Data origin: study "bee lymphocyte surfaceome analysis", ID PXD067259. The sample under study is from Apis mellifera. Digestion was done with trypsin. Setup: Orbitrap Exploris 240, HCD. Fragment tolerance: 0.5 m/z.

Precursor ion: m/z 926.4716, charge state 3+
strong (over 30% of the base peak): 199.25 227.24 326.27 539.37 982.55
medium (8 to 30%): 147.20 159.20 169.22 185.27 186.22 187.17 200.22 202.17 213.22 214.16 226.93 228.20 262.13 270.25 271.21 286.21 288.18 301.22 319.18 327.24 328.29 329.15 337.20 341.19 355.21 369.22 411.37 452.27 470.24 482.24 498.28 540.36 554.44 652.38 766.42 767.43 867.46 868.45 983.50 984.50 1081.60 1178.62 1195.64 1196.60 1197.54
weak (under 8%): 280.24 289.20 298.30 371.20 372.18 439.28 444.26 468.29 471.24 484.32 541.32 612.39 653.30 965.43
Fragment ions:
ion	m/z
y1	147.20
y2	262.13
y3	319.18
y4	482.24
y5	539.37
y5 2+	270.25
y6	652.38
y7	766.42
y8	867.46
y9	982.55
y10	1081.60
y11	1195.64
b2	227.24
b3	326.27
b4	439.28
b5	554.44
y3-H2O	301.22
y9-NH3	965.43
y11-NH3	1178.62
a2	199.25
a3	298.30
a4	411.37
immonium W	159.20
y5 iso1	540.36
y6 iso1	653.30
y7 iso1	767.43
y8 iso1	868.45
y9 iso1	983.50
y11 iso1	1196.60
Best match: LIVIDGPVTWTSNSVNVDTNIGYGDK [0.99]
Mods: none
Theoretical neutral mass: 2776.3919 Da
Bonds covered: 15 of 25
Organism: Apis mellifera
Neutral mass: 2776.393 Da
Order not shown by the fragments: G6-V15